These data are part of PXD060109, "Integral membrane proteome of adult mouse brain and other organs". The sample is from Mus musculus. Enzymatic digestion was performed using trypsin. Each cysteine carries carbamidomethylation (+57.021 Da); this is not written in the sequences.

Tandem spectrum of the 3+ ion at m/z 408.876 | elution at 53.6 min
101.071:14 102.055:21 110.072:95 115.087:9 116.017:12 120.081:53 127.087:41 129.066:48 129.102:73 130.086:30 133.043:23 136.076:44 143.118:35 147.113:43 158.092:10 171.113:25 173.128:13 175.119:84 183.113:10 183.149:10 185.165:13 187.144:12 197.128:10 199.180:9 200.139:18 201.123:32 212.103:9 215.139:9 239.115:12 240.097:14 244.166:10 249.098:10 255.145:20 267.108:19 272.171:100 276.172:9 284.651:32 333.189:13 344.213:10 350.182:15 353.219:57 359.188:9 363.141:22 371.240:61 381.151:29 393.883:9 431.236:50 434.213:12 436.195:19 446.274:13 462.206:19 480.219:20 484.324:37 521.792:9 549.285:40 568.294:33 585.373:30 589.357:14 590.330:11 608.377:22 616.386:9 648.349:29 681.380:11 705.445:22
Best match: EHNVCTLVPR
Chance of being right: 99%
Modifications: only the fixed ones
Bond coverage: 8 of 9
From protein: Myeloblastin (Prtn3, Q61096)
Location: 186-195
Protein's organism: Mus musculus
Explained peaks: 272.171 y2, 110.072 H immonium, 175.119 y1, 371.240 y3, 484.324 y4, 585.373 y5, 381.151 b3, 133.043 C(cam) immonium, 363.141 b3-H2O, 102.055 a1, 480.219 b4, 255.145 y2-NH3, 462.206 b4-H2O, 267.108 b2, 239.115 a2, 158.092 y1-NH3, 249.098 b2-H2O